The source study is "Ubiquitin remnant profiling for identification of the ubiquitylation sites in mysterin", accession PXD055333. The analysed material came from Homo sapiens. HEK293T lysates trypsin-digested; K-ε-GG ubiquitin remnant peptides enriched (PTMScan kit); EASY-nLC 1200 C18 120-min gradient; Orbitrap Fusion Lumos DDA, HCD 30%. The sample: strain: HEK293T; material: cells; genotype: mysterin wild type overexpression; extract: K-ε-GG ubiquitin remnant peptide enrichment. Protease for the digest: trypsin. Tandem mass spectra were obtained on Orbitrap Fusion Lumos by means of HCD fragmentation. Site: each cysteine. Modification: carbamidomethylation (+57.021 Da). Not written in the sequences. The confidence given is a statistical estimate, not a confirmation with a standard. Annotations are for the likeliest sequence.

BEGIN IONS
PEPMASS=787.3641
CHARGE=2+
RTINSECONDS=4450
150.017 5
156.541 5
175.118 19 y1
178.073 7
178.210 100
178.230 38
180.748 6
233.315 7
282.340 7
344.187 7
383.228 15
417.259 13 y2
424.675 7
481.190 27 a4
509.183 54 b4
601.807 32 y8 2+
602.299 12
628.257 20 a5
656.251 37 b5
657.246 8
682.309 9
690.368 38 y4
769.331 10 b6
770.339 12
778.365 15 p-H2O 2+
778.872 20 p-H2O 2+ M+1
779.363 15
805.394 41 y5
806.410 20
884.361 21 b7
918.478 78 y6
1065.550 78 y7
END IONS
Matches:
#1 (-17.03)-QMEHFLDSWK(+114.04)R (prob. 99%)
Calculated monoisotopic mass: 1572.7143 Da; Share of listed intensity explained: 64%; Cleavages seen: 7 of 10; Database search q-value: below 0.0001; Precursor neutral mass: 1572.714 Da; Stretches of unproven order: Q1-E3, S8-W9